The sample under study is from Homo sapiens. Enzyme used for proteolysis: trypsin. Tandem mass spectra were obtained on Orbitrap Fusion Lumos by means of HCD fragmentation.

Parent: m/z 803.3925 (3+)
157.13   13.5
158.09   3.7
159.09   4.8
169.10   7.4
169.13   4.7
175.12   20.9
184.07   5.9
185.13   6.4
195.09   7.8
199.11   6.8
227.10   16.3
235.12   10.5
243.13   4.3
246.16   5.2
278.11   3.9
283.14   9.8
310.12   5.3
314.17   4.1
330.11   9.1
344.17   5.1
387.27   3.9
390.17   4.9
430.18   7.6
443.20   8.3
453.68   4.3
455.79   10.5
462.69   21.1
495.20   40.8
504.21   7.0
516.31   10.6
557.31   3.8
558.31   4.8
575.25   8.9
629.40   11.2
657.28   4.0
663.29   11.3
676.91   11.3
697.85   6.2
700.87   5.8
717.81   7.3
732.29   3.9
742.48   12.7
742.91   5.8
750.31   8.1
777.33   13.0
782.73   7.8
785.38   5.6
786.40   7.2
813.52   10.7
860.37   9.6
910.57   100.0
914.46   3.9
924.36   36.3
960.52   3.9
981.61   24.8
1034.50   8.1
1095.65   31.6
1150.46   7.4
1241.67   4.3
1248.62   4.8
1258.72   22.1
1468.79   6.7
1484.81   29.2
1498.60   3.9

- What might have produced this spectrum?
  HGN(deam)GQPANM(ox)PEYNAPALLELVR [98%]

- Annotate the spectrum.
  {"y8": 910.57, "b5": 495.20, "b9": 924.36, "y10": 1095.65, "y13": 1484.81, "y9": 981.61, "y11": 1258.72, "b9++": 462.69, "y1": 175.12, "int PE": 227.10, "int AL-CO": 157.13, "b8": 777.33, "y6": 742.48, "b7": 663.29, "y5": 629.40, "y7": 813.52, "y4": 516.31, "y8++": 455.79, "int GQP": 283.14, "b9-CH4SO": 860.37, "int PEYNA": 575.25, "b2": 195.09, "int PANM(ox)": 430.18, "int PA": 169.10, "b11": 1150.46, "int PEYN": 504.21, "int PE-CO": 199.11, "int AL": 185.13, "b4++": 184.07, "y13++": 742.91, "b3": 310.12, "int PEY": 390.17, "int LE": 243.13, "b9-H2O++": 453.68, "y3": 387.27, "b14": 1498.60, "int YN": 278.11, "y1-NH3": 158.09}

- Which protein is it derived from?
  Angiomotin-like protein 1 (AMOTL1, Q8IY63), residues 650 to 671.

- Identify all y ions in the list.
  y1, y3, y4, y5, y6, y7, y8, y9, y10, y11 and y13.

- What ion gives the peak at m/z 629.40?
  mz=629.40; ion=y5; description=the last 5 residues (LELVR), charge 1+

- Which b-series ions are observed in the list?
  b2, b3, b4, b5, b7, b8, b9, b11 and b14.